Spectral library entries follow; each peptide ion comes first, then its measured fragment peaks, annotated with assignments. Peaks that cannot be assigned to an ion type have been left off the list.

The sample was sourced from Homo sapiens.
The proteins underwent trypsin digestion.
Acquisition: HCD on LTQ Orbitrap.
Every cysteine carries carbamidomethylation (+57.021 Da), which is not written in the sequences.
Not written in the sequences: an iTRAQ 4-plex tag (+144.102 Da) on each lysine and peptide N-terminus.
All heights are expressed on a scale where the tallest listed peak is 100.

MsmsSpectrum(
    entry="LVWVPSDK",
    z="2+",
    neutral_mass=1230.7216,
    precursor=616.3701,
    msms=[(291.215, 100, "y1+"), (590.327, 79, "y4+"), (145.108, 21, "cleaved tag"), (689.396, 13, "y5+"), (642.410, 12, "b4+"), (515.346, 12, "a3+"), (159.092, 8, "imm. W"), (543.344, 8, "b3+"), (258.193, 8, "b1+"), (493.273, 7, "y3+"), (357.262, 7, "b2+"), (406.242, 7, "y2+"), (230.199, 4, "a1+"), (274.188, 4, "y1-NH3+")]
)
Estimated confidence: very high, 99%

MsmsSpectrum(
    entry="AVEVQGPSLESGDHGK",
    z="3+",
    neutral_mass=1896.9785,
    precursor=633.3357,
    msms=[(485.296, 100, "y3+"), (444.259, 90, "b3+"), (348.238, 88, "y2+"), (291.215, 61, "y1+"), (543.328, 41, "b4+"), (110.071, 36, "imm. H"), (744.377, 27, "y6+"), (671.391, 26, "b5+"), (216.149, 19, "b1+"), (657.347, 17, "y5+"), (315.218, 17, "b2+"), (728.414, 17, "b6+"), (416.264, 16, "a3+"), (243.151, 15, "y3++"), (670.334, 13, "y12-NH3++ M+1"), (614.810, 12, "y11++ M+1"), (428.209, 9, "y7-H2O++"), (614.308, 9, "y11++"), (669.828, 8, "y12-NH3++"), (493.760, 8, "y8++"), (372.694, 7, "y6++"), (627.664, 7, "p-NH3+++")]
)
Estimated confidence: very high, 99%

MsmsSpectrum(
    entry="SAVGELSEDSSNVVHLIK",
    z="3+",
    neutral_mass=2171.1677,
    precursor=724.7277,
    msms=[(291.214, 100, "y1+"), (404.298, 88, "y2+"), (517.382, 56, "y3+"), (654.441, 47, "y4+"), (588.310, 29, "b5+"), (402.246, 28, "b3+"), (110.071, 26, "imm. H"), (145.109, 25, "cleaved tag"), (753.510, 18, "y5+"), (374.251, 18, "a3+"), (701.394, 17, "b6+"), (303.178, 14, "b2+"), (459.268, 11, "b4+"), (232.141, 9, "b1+"), (251.150, 9, "internal-HL"), (719.391, 8, "p-NH3+++ M+1"), (237.134, 8, "internal-VH"), (223.155, 7, "internal-HL-CO"), (719.055, 5, "p-NH3+++"), (770.412, 5, "b7-H2O+"), (350.219, 5, "internal-VHL"), (189.087, 4, "internal-SE-CO"), (327.724, 4, "y4++"), (274.188, 4, "y1-NH3+"), (217.081, 4, "internal-SE"), (718.719, 3, "p-H2O+++"), (788.426, 3, "b7+"), (628.356, 3, "y10++")]
)
Estimated confidence: very high, 99%

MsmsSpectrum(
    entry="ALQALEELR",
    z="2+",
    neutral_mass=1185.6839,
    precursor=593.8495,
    msms=[(288.203, 100, "y2+"), (457.290, 94, "b3+"), (417.245, 61, "y3+"), (730.411, 60, "y6+"), (145.108, 58, "cleaved tag"), (528.327, 55, "b4+"), (175.119, 51, "y1+"), (659.372, 40, "y5+"), (216.147, 28, "b1+"), (158.092, 27, "y1-NH3+"), (971.549, 23, "y8+"), (770.455, 21, "b6+"), (188.150, 19, "a1+"), (271.176, 19, "y2-NH3+"), (429.298, 18, "a3+"), (641.414, 17, "b5+"), (858.467, 17, "y7+"), (329.230, 17, "b2+"), (585.337, 15, "p-NH3++"), (546.286, 15, "y4+"), (400.219, 14, "y3-NH3+"), (899.497, 14, "b7+")]
)
Estimated confidence: very high, 99%